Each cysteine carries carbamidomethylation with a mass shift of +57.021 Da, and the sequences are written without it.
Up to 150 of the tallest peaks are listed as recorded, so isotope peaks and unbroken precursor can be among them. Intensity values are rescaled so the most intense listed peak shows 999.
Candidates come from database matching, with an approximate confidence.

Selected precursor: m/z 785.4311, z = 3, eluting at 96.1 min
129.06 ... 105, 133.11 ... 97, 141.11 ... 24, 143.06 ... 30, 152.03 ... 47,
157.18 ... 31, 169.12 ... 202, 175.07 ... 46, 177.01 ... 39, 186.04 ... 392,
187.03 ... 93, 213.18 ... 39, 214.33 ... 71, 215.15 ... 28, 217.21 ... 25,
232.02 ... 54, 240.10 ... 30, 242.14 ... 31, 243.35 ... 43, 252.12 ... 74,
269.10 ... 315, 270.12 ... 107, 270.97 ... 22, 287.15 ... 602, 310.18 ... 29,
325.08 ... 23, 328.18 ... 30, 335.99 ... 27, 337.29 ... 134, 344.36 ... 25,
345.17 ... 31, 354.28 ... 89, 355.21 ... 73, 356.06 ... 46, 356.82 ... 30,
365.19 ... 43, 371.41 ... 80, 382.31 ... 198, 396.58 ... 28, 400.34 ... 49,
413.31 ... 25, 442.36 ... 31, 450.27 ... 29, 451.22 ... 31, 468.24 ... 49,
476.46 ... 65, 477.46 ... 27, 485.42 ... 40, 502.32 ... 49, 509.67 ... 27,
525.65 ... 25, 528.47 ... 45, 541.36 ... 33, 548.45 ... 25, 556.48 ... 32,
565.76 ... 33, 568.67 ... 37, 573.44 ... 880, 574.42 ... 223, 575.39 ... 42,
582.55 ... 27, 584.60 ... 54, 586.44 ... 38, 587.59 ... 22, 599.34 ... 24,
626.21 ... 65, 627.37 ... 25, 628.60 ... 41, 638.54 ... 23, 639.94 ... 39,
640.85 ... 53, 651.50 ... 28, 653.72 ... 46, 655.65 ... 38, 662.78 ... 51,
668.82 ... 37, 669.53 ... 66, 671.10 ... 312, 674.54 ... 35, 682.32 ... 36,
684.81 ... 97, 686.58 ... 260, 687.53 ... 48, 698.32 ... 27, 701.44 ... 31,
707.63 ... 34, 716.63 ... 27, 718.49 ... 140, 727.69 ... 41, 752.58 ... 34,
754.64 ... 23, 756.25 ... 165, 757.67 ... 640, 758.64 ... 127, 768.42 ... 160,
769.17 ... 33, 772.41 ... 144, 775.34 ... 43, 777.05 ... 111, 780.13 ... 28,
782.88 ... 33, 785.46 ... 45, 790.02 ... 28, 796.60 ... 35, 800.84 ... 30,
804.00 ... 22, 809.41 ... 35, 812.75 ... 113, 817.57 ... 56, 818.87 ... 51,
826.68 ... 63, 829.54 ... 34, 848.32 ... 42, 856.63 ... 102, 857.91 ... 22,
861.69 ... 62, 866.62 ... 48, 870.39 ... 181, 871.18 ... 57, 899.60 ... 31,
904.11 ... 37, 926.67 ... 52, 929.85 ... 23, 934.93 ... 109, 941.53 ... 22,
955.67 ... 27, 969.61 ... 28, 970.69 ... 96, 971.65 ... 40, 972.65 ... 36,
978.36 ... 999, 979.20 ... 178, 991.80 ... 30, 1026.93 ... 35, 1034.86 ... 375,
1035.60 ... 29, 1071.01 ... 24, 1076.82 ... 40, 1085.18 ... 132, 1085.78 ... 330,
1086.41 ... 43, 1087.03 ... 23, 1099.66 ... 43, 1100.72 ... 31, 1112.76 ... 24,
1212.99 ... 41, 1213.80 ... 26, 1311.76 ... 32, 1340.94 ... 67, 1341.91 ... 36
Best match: GQTISEDLGIKLENVALPMLGR
Confidence: 99%
Elemental formula: C102H176N28O33S
Theoretical neutral mass: 2353.2675 Da
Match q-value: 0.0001
Order not fixed by the main ion series: G1-Q2, G9-I10, K11-L12, M19-R22
Fragment annotation:
476.46,y4
573.44,y5
686.58,y6
757.67,y7
856.63,y8
970.69,y9
1099.66,y10
1340.94,y12
671.10,y12²⁺
756.25,y14²⁺
812.75,y15²⁺
870.39,y16²⁺
934.93,y17²⁺
978.36,y18²⁺
1034.86,y19²⁺
1085.18,y20²⁺
186.04,b2
287.15,b3
400.34,b4
169.12,b2-NH3
269.10,b3-H2O
382.31,b4-H2O
477.46,y4 13C
574.42,y5 13C
687.53,y6 13C
758.64,y7 13C
971.65,y9 13C
1100.72,y10 13C
1341.91,y12 13C

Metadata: The analysed material came from Methylorubrum extorquens PA1. The sample: strain: PA1; material: bacterial cells. Digestion was done with trypsin. Measured on Orbitrap Fusion (HCD). Fragment m/z values are accurate only to about 0.5.